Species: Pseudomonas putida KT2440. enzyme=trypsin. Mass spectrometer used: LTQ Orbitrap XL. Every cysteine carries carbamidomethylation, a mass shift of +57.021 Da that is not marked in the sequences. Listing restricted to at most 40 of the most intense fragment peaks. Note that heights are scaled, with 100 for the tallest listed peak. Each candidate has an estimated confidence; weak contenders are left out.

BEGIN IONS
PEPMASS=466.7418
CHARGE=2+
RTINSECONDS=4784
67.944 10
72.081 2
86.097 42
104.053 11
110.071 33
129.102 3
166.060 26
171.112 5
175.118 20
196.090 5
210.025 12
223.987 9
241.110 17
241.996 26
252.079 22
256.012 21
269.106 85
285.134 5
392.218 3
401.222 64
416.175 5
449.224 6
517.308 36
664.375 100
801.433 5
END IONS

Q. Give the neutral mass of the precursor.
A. 931.469 Da [(m/z − 1.00728) × 2].

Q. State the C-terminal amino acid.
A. Arginine (R).

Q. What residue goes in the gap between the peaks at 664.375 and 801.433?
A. That is a gap of 137.058, so it matches histidine (H) (residue mass 137.059).

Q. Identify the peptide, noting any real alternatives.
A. MHFTIQR - 99%

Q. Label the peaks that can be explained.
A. Imm-L/I at 86.10 | Imm-M at 104.05 | Imm-H at 110.07 | y_1 at 175.12 | a_2 at 241.11 | b_2 at 269.11 | int HF at 285.13 | y_6-18^2 at 392.22 | y_6^2 at 401.22 | b_3 at 416.18 | y_4 at 517.31 | y_5 at 664.38 | y_6 at 801.43

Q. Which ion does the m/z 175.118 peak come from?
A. At m/z 175.118: y_1, corresponding to the last residue (R), charge 1+.